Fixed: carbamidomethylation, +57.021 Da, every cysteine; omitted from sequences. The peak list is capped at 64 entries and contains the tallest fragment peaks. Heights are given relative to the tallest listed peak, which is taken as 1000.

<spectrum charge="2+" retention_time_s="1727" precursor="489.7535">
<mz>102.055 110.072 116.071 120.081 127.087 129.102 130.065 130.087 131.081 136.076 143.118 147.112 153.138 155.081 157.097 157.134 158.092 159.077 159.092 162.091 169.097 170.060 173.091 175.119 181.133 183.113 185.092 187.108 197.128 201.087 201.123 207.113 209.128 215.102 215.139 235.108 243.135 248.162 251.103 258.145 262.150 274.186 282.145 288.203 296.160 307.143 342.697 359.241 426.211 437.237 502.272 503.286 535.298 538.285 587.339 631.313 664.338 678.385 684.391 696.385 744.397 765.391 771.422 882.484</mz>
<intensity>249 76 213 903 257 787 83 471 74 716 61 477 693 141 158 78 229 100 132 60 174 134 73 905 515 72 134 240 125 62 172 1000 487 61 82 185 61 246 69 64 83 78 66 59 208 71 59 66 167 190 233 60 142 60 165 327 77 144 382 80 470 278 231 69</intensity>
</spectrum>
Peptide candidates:
* SFLENNVR, 95%
Elemental formula: C42H67N13O14; Theoretical neutral mass: 977.4930 Da; Share of listed intensity explained: 33%; Backbone bonds with an ion: 5 of 7; Protein: Uncharacterized protein (PHATRDRAFT_42689, B7FP70); Location: 1288-1295
Fragment annotation: immonium E (102.055), immonium F (120.081), y1-NH3 (158.092), y1 (175.119), a2 (207.113), b2 (235.108), y2 (274.186), y7-H2O²⁺ (437.237), y4 (502.272), y5 (631.313), y6 (744.397)

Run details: Material from Phaeodactylum tricornutum was analysed. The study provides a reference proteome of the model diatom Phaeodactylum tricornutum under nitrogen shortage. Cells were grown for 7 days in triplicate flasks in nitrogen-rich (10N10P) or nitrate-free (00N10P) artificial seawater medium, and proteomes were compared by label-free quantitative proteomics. The sample: strain: Pt1 CCMP2561; material: cells; time: 7 days. Cleavage enzyme: trypsin. MS/MS on Q Exactive HF, fragmentation by HCD.